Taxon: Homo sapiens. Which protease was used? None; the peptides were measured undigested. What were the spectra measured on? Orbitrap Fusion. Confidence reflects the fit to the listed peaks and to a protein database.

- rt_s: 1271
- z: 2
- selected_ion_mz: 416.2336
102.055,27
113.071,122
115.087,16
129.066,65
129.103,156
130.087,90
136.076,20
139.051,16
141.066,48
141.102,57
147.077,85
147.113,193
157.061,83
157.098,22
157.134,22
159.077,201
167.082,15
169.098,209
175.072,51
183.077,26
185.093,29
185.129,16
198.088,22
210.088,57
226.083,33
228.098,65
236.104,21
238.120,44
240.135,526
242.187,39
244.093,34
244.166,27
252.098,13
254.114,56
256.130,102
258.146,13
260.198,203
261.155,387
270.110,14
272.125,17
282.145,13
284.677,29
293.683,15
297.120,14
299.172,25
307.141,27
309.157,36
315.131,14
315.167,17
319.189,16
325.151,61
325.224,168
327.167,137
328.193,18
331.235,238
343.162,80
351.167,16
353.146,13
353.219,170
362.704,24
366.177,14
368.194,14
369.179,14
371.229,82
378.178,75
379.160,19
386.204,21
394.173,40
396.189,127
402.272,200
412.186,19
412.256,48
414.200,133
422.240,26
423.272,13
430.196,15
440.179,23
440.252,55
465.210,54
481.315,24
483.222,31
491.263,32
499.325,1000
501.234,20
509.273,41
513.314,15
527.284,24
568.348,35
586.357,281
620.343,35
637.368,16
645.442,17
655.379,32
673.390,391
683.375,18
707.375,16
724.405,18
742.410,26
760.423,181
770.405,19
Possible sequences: {"ASSSPAALK": "very high, 99%"}
Modified residues: none
Calculated mass: 830.4498 Da
Precursor mass error: +3.4 ppm
Intensity explained: 69%
Backbone bonds with an ion: 8 of 8
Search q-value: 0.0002
From protein: Bridge-like lipid transfer protein family member 3A (BLTP3A, Q6BDS2)
Location: 985-993
Residues the ladder does not order: none
Annotated peaks: 129.10 [y1-H2O], 130.09 [y1-NH3], 141.07 [b2-H2O], 141.10 [int. PA-CO], 147.08 [int. SS-CO], 147.11 [y1], 157.06 [int. SS-H2O], 157.10 [int. SP-CO], 157.13 [int. AL-CO], 159.08 [b2], 167.08 [int. SP-H2O], 169.10 [int. PA], 175.07 [int. SS], 185.09 [int. SP], 185.13 [int. AL], 228.10 [b3-H2O], 238.12 [int. SPA-H2O], 240.14 [int. PAA], 242.19 [y2-H2O], 254.11 [int. SSP-H2O], 256.13 [int. SPA], 260.20 [y2], 272.13 [int. SSP], 284.68 [y6-H2O^2], 293.68 [y6^2], 315.13 [b4-H2O], 327.17 [int. SPAA], 328.19 [y7-H2O^2], 331.24 [y3], 343.16 [int. SSPA], 353.22 [int. PAAL], 402.27 [y4], 412.19 [b5-H2O], 430.20 [b5], 483.22 [b6-H2O], 499.33 [y5], 501.23 [b6], 568.35 [y6-H2O], 586.36 [y6], 655.38 [y7-H2O], 673.39 [y7], 742.41 [y8-H2O], 760.42 [y8]